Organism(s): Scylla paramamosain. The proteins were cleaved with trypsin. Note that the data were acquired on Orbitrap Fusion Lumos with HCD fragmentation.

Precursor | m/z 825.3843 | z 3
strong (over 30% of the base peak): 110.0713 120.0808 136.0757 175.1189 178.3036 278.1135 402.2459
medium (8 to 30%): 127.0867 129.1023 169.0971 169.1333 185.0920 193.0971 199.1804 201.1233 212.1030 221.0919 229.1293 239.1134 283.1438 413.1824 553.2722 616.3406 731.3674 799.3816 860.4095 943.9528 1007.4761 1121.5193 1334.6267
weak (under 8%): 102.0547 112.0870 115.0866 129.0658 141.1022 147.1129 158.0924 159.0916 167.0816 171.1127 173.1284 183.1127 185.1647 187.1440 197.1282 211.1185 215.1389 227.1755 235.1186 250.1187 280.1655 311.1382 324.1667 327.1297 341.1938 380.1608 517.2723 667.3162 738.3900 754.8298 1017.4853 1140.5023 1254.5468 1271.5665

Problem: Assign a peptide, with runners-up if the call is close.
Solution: YGGYFPSRPDNVNFEDVDGVAR (prob. 99%)

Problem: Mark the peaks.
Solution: 102.0547 -> imm E, 112.0870 -> imm R-NH3, 120.0808 -> imm F, 136.0757 -> imm Y, 158.0924 -> y1-NH3, 167.0816 -> int PS-H2O, 171.1127 -> int VA, 175.1189 -> y1, 185.0920 -> int PS, 193.0971 -> a2, 221.0919 -> b2, 229.1293 -> y2-NH3, 250.1187 -> a3, 278.1135 -> b3, 283.1438 -> int YF-CO, 311.1382 -> int YF, 327.1297 -> int PDN, 341.1938 -> int PSR, 402.2459 -> y4, 517.2723 -> y5, 553.2722 -> int PSRPD, 616.3406 -> y6, 667.3162 -> int PSRPDN, 731.3674 -> y7, 860.4095 -> y8, 943.9528 -> y17++, 1007.4761 -> y9, 1017.4853 -> y18++, 1121.5193 -> y10, 1140.5023 -> b10, 1254.5468 -> b11, 1334.6267 -> y12

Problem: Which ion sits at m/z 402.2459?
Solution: The identity of the m/z 402.2459 peak is y4: the last 4 residues (GVAR), charge 1+.